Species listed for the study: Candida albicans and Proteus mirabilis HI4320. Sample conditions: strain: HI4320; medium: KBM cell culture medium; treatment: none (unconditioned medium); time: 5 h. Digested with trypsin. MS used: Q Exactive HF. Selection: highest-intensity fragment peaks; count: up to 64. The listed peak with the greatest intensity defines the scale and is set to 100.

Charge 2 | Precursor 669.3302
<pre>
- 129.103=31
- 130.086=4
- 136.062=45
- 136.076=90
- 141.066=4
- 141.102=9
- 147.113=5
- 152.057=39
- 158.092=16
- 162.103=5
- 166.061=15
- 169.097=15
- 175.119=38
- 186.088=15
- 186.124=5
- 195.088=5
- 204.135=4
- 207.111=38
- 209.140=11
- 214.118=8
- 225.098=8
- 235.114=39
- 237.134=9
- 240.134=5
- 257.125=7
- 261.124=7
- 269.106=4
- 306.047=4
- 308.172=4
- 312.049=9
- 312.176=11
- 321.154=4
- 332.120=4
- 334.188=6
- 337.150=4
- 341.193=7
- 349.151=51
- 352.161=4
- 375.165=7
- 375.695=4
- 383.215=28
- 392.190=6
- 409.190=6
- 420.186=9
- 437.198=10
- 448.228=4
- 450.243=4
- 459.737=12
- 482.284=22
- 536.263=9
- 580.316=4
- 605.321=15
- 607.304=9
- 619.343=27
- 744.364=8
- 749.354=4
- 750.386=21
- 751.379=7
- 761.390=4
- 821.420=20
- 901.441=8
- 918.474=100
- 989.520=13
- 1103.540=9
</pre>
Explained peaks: 136.08 is Y immonium, 141.10 is internal AP-28, 158.09 is y1-17, 169.10 is internal AP, 175.12 is y1, 186.09 is internal AN, 207.11 is a2, 209.14 is internal HV-28, 237.13 is internal HV, 240.13 is internal APA, 257.13 is internal ANA, 269.11 is internal MH, 308.17 is internal HVA, 312.18 is y2, 321.15 is a3, 332.12 is b3-17, 349.15 is b3, 375.70 is y6^2+, 383.22 is y3, 392.19 is a4, 420.19 is b4, 437.20 is internal PAMH, 459.74 is y8^2+, 482.28 is y4, 536.26 is internal PAMHV, 607.30 is internal PAMHVA, 619.34 is y5, 750.39 is y6, 821.42 is y7, 901.44 is y8-17, 918.47 is y8
Possible peptides:
1) YANAPAMHVAHR, 0.99
Mods: none | Molecular formula: C58H88N20O15S | Calculated mass: 1336.6459 Da | Mass error: -0.0 ppm | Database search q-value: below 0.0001 | Organism: Proteus mirabilis | Observed mass: 1336.646 Da